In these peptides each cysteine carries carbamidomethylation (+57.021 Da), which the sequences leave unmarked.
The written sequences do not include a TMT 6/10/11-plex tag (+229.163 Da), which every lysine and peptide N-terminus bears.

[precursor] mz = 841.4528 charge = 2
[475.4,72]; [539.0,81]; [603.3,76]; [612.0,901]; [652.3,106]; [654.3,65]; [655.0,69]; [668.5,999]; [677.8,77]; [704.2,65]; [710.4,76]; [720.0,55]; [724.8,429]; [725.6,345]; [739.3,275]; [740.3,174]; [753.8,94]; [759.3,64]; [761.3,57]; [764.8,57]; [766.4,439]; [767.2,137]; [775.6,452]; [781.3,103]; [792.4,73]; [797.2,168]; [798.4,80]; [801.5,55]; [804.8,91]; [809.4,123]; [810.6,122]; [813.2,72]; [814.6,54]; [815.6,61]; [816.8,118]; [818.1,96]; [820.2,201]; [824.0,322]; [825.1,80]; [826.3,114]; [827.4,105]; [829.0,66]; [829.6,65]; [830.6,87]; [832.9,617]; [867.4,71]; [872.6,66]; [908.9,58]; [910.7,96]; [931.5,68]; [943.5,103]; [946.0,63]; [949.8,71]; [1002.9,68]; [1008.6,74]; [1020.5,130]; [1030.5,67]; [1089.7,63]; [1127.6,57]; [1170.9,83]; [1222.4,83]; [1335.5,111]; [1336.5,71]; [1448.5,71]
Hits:
1) GHDLSPLASDILTN (prob. 99%)
Mods: only the fixed ones
Precursor mass error: +1.5 ppm
Bond coverage: 8 of 13
Observed mass: 1680.891 Da
Order not shown by the fragments: G1-D3, P6-A8, S9-D10
Peak annotations:
| m/z | ion |
|---|---|
| 539.0 | b3 |
| 612.0 | b10(2+) |
| 652.3 | b4 |
| 668.5 | b11(2+) |
| 724.8 | b12(2+) |
| 739.3 | b5 |
| 775.6 | b13(2+) |
| 931.5 | b7-H2O |
| 943.5 | y9 |
| 1020.5 | b8 |
| 1030.5 | y10 |
| 1089.7 | b9-H2O |
| 1222.4 | b10 |
| 1335.5 | b11 |
| 1336.5 | b11 13C |

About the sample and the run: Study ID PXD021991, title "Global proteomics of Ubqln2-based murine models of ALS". The study covers Homo sapiens and Mus musculus. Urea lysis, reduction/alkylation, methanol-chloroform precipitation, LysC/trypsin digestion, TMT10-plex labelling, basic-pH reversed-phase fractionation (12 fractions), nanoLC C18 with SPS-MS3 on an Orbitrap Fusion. Proteolysis: trypsin. MS2 fragmentation method: CID. Fragments were measured at unit resolution, so match them within 0.5 m/z.